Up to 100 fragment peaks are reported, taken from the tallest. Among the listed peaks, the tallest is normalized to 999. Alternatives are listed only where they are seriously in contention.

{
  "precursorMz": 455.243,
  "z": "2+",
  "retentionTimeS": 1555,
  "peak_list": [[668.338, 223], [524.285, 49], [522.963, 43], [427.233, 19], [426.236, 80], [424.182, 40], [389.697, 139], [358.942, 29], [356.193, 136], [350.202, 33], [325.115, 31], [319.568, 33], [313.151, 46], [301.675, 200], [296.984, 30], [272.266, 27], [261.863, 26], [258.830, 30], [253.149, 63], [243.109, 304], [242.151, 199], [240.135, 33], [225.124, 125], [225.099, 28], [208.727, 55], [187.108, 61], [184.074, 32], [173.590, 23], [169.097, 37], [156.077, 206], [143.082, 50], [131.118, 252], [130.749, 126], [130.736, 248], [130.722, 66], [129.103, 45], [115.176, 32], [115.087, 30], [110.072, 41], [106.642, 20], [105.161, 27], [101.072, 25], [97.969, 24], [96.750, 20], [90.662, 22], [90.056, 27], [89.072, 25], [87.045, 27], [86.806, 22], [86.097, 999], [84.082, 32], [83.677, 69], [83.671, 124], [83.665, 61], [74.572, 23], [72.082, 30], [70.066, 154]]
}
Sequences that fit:
1) IQSGPALSH | firm, 99%
Elemental formula: C39H64N12O13; Theoretical neutral mass: 908.4716 Da; Matched intensity: 55%; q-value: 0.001; Organism: Homo sapiens; Measured neutral mass: 908.471 Da; Residues whose order the peaks leave open: I1-Q2, S3-G4
Fragment assignments: immonium L/I 86.097, y2+ 243.109, y7+ 668.338, y1+ 156.077, b2+ 242.151, immonium P 70.066, y8-H2O++ 389.697, y3+ 356.193, b2-NH3+ 225.124, y5+ 524.285, SGPA internal 313.151, immonium H 110.072, PA internal 169.097, y2-H2O+ 225.099, immonium Q 101.072, y4+ 427.233

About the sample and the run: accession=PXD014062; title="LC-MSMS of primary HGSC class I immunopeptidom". This sample is of Homo sapiens origin. Experimental condition: material: ovarian tumor tissue; clinical group: high-grade serous ovarian carcinoma; extract: MHC class I immunoprecipitated peptides (W6/32). Protease treatment was omitted before the peptides were measured. The instrument used was Q Exactive HF.